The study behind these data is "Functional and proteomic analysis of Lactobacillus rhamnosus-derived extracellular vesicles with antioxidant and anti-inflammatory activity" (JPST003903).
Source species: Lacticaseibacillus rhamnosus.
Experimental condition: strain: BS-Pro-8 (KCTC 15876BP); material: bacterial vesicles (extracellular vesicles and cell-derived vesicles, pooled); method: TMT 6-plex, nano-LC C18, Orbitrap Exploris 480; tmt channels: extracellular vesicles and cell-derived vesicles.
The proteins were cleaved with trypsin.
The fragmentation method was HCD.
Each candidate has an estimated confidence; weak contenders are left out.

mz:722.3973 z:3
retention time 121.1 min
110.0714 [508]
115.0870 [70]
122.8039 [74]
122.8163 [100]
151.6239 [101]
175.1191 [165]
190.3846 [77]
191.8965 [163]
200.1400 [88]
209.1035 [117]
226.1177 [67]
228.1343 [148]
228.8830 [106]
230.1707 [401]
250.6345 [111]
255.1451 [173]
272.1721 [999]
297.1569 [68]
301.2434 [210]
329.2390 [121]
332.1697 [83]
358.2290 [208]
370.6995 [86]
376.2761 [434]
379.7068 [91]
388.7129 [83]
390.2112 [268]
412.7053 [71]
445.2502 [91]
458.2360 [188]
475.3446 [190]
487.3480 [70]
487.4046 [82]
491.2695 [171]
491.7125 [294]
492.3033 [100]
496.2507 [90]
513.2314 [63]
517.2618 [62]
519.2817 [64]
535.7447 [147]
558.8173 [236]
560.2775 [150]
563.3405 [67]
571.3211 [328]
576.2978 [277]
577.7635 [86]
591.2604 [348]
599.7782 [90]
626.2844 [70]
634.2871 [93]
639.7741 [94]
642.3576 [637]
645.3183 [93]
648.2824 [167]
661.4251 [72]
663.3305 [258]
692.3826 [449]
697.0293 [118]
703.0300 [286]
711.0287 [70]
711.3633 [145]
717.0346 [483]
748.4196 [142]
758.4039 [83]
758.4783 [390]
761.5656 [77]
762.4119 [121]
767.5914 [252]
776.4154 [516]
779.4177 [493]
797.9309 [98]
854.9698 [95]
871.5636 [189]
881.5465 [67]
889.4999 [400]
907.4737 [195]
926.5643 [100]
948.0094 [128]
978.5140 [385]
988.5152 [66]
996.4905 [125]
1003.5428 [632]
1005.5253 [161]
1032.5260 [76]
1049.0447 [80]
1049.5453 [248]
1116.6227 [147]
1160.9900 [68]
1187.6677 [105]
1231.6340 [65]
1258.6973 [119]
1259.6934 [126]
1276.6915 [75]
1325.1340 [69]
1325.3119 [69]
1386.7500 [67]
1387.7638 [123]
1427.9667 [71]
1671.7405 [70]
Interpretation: [TMT6plex]-QW[Dioxidation]SLLNLAAQHALGEPR, 90%
Formula: C93[13C]4H154N27[15N]O28; Error: +5.0 ppm; Share of listed intensity explained: 50%; Bonds covered: 15 of 16; Measured neutral mass: 2164.170 Da; Order not shown by the fragments: G14-E15
Fragment assignments: immonium H at 110.0714; y1 at 175.1191; internal LN-CO at 200.1400; internal HA at 209.1035; internal LN at 228.1343; intact tag at 230.1707; y2-NH3 at 255.1451; y2 at 272.1721; b1 at 358.2290; y7++ at 390.2112; y4 at 458.2360; y5 at 571.3211; b2 at 576.2978; y6 at 642.3576; b3-H2O at 645.3183; b3 at 663.3305; a4 at 748.4196; b4-H2O at 758.4039; b11++ at 762.4119; b4 at 776.4154; y7 at 779.4177; b12++ at 797.9309; b5 at 889.4999; y8 at 907.4737; y9 at 978.5140; b6 at 1003.5428; y10-NH3 at 1032.5260; y10 at 1049.5453; b7 at 1116.6227; b8 at 1187.6677; b9 at 1258.6973; b9 isotope at 1259.6934; b10 at 1386.7500